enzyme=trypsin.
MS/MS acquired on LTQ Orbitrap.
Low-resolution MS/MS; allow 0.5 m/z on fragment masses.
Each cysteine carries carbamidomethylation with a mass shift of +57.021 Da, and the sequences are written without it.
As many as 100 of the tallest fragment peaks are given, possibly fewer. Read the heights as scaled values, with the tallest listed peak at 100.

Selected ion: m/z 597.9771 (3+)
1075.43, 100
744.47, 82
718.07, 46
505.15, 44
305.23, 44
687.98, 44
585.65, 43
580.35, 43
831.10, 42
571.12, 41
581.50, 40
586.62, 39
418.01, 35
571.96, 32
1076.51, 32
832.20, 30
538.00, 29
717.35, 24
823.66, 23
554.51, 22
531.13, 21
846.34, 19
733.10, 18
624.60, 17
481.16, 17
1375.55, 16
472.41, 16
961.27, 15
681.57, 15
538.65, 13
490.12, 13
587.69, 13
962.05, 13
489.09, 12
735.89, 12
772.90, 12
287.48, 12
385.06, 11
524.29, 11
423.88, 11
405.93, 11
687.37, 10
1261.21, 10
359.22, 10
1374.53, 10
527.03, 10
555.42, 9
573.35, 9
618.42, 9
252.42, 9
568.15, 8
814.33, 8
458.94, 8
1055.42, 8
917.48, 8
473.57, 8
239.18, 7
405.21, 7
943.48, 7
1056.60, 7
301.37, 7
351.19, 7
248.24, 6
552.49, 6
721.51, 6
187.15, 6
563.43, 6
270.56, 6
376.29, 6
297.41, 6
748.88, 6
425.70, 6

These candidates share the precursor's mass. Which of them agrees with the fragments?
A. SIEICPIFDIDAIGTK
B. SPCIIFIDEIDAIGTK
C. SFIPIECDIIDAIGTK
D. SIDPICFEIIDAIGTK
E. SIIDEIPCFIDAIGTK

It's B: SPCIIFIDEIDAIGTK. Matched fragment ions of the b and y series: 10 for A, 16 for B, 11 for C, 9 for D and 8 for E.

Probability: 0.99
What each peak is: 1075.43 -> b9, 744.47 -> b13 2+, 718.07 -> b6, 305.23 -> y3, 687.98 -> b12 2+, 585.65 -> b10-H2O 2+, 831.10 -> b7, 571.12 -> b5, 418.01 -> y4, 1076.51 -> b9 13C, 717.35 -> y7, 823.66 -> b15 2+, 846.34 -> y8, 481.16 -> y9 2+, 961.27 -> y9, 538.65 -> b9 2+, 489.09 -> y5, 772.90 -> b14 2+, 423.88 -> y8 2+, 359.22 -> y7 2+, 1374.53 -> b12, 814.33 -> b15-H2O 2+ or b7-NH3, 943.48 -> y9-H2O, 248.24 -> y2